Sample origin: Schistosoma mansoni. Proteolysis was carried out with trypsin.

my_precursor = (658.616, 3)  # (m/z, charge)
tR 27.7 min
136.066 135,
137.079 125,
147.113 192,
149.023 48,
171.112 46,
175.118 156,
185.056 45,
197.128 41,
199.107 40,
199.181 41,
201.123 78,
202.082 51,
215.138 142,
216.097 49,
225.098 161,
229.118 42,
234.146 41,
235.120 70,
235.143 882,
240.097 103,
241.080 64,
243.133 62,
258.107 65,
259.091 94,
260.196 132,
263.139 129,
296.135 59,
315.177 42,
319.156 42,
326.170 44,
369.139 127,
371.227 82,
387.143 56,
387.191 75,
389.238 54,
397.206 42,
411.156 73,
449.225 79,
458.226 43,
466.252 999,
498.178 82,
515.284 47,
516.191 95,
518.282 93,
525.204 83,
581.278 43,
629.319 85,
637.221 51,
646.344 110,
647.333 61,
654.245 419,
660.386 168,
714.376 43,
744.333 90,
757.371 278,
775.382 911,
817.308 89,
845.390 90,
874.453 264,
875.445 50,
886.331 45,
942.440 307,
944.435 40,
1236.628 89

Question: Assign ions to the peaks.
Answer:
175.12	y1
466.25	y4
581.28	y5
744.33	y6
845.39	y7
942.44	y8
225.10	b2
296.14	b3
525.20	b5
654.25	b6
817.31	b7
449.23	y4-NH3
637.22	b6-NH3
886.33	b8-H2O

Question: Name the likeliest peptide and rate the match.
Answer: SHADNEYSQPTYDPHGR
Match confidence: 0.99